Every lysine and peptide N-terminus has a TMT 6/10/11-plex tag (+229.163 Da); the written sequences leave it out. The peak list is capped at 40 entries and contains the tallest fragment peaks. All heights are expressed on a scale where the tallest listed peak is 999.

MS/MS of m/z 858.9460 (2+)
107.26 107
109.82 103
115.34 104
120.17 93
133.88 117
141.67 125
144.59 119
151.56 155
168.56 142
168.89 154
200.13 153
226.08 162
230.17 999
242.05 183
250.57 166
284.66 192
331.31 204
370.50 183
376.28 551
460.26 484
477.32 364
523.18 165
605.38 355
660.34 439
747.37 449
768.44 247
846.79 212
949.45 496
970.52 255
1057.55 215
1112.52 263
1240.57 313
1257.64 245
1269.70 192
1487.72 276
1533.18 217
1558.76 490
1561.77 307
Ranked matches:
  TEAESW(ox)YQTK | 90%
Mods: oxidation on W6 | Molecular formula: C71[13C]8H119N15[15N]2O25 | Explained intensity: 57% | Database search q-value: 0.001 | Precursor neutral mass: 1715.877 Da | Stretches of unproven order: T1-E2, A3-E4
Identified fragments: 376.28 y1; 477.32 y2; 605.38 y3; 768.44 y4; 970.52 y5; 1057.55 y6; 1257.64 y8; 460.26 b2; 660.34 b4; 747.37 b5; 949.45 b6; 1112.52 b7; 1240.57 b8; 230.17 cleaved tag

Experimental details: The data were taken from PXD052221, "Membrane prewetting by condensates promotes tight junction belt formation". Sample from Canis lupus familiaris. APEX2 biotin-phenol labelling, SP3 digestion with trypsin, TMT10plex labelling, high-pH fractionation into 6 fractions, nanoLC on Orbitrap Fusion Lumos, data-dependent acquisition. Recorded for this sample: strain: MDCK-II. The proteins underwent trypsin digestion. Note that the instrument was Orbitrap Fusion Lumos.